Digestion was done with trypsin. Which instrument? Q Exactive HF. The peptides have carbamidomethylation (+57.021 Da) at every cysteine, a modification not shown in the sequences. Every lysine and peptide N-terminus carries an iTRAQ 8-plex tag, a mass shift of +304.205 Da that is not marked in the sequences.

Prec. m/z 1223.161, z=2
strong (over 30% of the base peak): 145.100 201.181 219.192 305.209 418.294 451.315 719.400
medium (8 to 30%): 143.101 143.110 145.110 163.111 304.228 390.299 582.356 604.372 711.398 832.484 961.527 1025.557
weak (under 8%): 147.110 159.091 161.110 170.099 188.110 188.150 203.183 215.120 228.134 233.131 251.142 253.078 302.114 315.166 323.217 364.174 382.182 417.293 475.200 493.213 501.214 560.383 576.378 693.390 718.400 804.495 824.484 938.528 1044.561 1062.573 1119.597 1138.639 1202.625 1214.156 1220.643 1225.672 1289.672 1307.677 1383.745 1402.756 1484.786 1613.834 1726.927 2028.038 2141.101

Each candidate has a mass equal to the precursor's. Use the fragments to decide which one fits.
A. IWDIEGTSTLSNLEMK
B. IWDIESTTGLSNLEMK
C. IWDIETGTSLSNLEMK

Answer: C, IWDIETGTSLSNLEMK.

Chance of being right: 0.99
Peak identities: 451.315 [y_1] | 582.356 [y_2] | 711.398 [y_3] | 824.484 [y_4] | 938.528 [y_5] | 1025.557 [y_6] | 1138.639 [y_7] | 1225.672 [y_8] | 1383.745 [y_10] | 1484.786 [y_11] | 1613.834 [y_12] | 1726.927 [y_13] | 2028.038 [y_15] | 418.294 [b_1] | 604.372 [b_2] | 719.400 [b_3] | 832.484 [b_4] | 961.527 [b_5] | 1062.573 [b_6] | 1119.597 [b_7] | 1220.643 [b_8] | 1307.677 [b_9] | 693.390 [y_3-H2O] | 1044.561 [b_6-H2O] | 1202.625 [b_8-H2O] | 1289.672 [b_9-H2O] | 1402.756 [b_10-H2O] | 390.299 [a_1] | 576.378 [a_2] | 804.495 [a_4] | 1214.156 [precursor-H2O²⁺] | 228.134 [internal NL] | 302.114 [internal WD] | 315.166 [internal LSN] | 159.091 [immonium W] | 305.209 [tag ion]